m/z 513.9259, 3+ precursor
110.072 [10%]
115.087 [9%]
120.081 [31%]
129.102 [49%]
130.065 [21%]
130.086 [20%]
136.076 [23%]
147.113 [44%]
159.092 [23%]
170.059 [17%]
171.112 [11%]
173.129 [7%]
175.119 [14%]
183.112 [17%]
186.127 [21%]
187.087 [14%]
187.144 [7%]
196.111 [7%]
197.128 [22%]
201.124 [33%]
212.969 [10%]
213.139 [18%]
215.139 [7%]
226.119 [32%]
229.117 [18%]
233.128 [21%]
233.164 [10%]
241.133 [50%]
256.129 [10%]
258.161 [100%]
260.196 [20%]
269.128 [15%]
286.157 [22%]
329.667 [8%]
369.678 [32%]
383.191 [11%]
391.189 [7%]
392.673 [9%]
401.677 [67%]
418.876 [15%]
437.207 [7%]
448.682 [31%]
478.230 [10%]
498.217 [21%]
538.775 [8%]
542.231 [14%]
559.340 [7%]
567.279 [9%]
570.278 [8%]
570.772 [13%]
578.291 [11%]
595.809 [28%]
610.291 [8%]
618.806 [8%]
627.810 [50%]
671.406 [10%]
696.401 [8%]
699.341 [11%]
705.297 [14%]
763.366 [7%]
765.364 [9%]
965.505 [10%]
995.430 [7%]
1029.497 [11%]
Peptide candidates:
  WVPQM(ox)ADHAEVLK [0.99]
Mods: oxidation on M5
Mass error: +0.5 ppm
Intensity explained: 37%
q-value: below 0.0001
Protein match: Hydroxymethylglutaryl-CoA lyase, mitochondrial (HMGCL, Q29448)
Order taken from the database: W1-V2, P3-Q4, M5-D7, A9-V11
Peak assignments: 110.072: H immonium; 129.102: y_1-H2O+; 130.086: y_1-NH3+; 147.113: y_1+; 159.092: W immonium; 258.161: a_2+; 260.196: y_2+; 286.157: b_2+; 418.876: y_11+++; 559.340: y_5+; 570.278: y_10-H2O++; 570.772: y_10-NH3++; 595.809: y_11-CH4SO++; 618.806: y_11-H2O++; 627.810: y_11++; 696.401: y_6+; 965.505: y_9-CH4SO+; 1029.497: y_9+

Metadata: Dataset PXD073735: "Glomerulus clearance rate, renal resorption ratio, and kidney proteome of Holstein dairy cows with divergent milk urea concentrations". Sampled organism(s): Bos taurus. Experimental condition: strain: German Holstein; material: kidney cortex and medulla; medium: total mixed ration, 15% crude protein. The enzyme used for digestion was trypsin. Mass spectrometer: Q Exactive HF.